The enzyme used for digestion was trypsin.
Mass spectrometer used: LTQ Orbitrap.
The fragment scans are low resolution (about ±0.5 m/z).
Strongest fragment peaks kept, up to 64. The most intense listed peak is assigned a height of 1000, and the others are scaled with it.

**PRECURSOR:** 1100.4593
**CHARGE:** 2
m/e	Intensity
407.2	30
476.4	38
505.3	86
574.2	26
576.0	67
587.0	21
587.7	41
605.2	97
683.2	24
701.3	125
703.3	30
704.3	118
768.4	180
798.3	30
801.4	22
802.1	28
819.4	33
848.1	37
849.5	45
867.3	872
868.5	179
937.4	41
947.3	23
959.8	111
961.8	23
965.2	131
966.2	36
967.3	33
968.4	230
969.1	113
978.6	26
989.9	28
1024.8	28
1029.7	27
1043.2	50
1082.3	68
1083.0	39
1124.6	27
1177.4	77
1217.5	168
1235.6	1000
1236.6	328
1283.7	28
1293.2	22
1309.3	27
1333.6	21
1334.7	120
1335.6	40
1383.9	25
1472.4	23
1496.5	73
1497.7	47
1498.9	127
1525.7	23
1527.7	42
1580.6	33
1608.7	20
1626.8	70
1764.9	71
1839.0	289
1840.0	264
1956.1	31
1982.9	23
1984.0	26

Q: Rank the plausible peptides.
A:
* S(ph)PPPDEYVPDGFDGAASAEAK - 99%

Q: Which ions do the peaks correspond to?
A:
505.3,y5
704.3,y8
819.4,y9
1235.6,y13
1334.7,y14
1626.8,y16
1839.0,y18
968.4,y19^2
574.2,b5
703.3,b6
965.2,b8
1177.4,b10
1496.5,b13
1982.9,b19
801.4,y9-H2O
1217.5,y13-H2O
1608.7,y16-H2O
476.4,b5-H3PO4
605.2,b6-H3PO4
768.4,b7-H3PO4
848.1,b7-H2O
867.3,b8-H3PO4
947.3,b8-H2O
1283.7,b12-H3PO4
937.4,a8
959.8,y19-H2O^2 or y19-NH3^2
868.5,b8-H3PO4 M+1
966.2,b8 M+1
1236.6,y13 M+1
1335.6,y14 M+1
1840.0,y18 M+1
1984.0,b19 M+1

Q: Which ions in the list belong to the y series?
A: y5, y8, y9, y13, y14, y16, y18 and y19.